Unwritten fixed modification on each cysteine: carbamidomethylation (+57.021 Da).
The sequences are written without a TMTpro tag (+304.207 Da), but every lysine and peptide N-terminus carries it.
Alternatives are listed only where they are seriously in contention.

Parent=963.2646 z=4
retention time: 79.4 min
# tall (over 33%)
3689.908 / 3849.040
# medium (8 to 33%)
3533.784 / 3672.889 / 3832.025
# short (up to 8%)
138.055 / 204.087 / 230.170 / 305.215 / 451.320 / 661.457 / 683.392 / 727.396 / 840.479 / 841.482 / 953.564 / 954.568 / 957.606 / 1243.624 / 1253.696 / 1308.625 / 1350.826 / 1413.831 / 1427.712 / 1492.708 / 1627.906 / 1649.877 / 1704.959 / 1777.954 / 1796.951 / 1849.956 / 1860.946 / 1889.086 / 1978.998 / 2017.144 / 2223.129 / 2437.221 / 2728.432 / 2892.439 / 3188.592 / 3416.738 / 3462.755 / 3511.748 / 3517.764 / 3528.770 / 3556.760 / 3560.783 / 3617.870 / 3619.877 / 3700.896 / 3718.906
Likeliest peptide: KLNFNSEGEAEELMVDNWRPAQPLK and a sodium ion in place of a proton (+21.982 Da), position not fixed by the fragments
Certainty: 0.40
Measured neutral mass: 3849.029 Da
Peaks accounted for:
- 1413.831: y9+
- 2437.221: b16+
- 1978.998: b12+
- 451.320: y1+
- 661.457: y3+
- 957.606: y6+
- 1649.877: b9+
- 305.215: tag ion
- 1849.956: b11+
- 2223.129: b14+

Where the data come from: Organism(s): Rattus norvegicus. Sample conditions: material: hippocampus; time: aged (70 weeks old at start); tmt mix: ethanol gavage and water gavage rats; fraction: 7. The protease here was trypsin. MS/MS acquired on Q Exactive HF.